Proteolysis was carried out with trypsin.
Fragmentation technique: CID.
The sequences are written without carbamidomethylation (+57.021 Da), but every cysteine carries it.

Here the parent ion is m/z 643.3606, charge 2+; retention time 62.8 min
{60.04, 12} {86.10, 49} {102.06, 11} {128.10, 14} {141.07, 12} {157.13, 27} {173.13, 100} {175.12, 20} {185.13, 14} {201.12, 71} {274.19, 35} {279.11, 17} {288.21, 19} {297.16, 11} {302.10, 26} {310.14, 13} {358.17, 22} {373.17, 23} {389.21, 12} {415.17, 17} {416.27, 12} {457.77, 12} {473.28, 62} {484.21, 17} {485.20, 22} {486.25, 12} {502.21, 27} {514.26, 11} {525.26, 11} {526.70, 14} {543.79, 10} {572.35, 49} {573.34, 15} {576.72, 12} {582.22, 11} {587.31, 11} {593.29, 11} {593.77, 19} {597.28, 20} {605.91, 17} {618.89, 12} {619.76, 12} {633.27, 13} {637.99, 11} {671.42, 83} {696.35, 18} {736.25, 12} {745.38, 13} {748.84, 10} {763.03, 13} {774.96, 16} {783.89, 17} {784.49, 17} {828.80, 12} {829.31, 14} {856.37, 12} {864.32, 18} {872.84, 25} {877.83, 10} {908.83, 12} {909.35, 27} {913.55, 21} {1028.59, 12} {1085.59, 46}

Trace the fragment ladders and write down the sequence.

The uncharged mass of the precursor at m/z 643.3606 (2+) is 1284.707 Da.

Start at 19.018 (water plus a proton) and follow the y series from the C-terminus:
y1 175.12: +156.10 = R
y2 288.21: +113.09 = L/I
y3 416.27: +128.06 = Q
y4 473.28: +57.01 = G
y5 572.35: +99.07 = V
y6 671.42: +99.07 = V
y7 784.49: +113.07 = L/I
y(n) 1085.59: +301.10 = a gap that may be D + W (this step gives no order)
From the last y ion to the intact peptide (MH+): 200.12 = a gap that may be L/I + S, or T + V (this step gives no order)

b series, N-terminal residue first, counted from a proton (1.007):
b2 201.12: +200.11 = a gap that may be L/I + S, or T + V (this step gives no order)
b4 373.17: +172.05 = a gap that may be D + G (this step gives no order)
b5 502.21: +129.04 = E

From these steps alone: (200.11 Da)(172.05 Da)ELVVGQLR. Each L may be isoleucine.

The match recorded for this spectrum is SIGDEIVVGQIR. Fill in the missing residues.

200.11: SI, 200.116 by calculation
172.05: GD, 172.048 by calculation
Whole peptide: calculated 1284.704 Da, measured 1284.707.

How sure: secure
Fragment assignments: [(60.04, "a1+"), (86.10, "Imm-L/I"), (102.06, "Imm-E"), (173.13, "a2+"), (175.12, "y1+"), (201.12, "b2+"), (288.21, "y2+"), (373.17, "b4+"), (416.27, "y3+"), (473.28, "y4+"), (484.21, "b5-H2O+"), (502.21, "b5+"), (572.35, "y5+"), (597.28, "b6-H2O+"), (671.42, "y6+"), (696.35, "b7-H2O+"), (784.49, "y7+"), (913.55, "y8+"), (1028.59, "y9+"), (1085.59, "y10+")]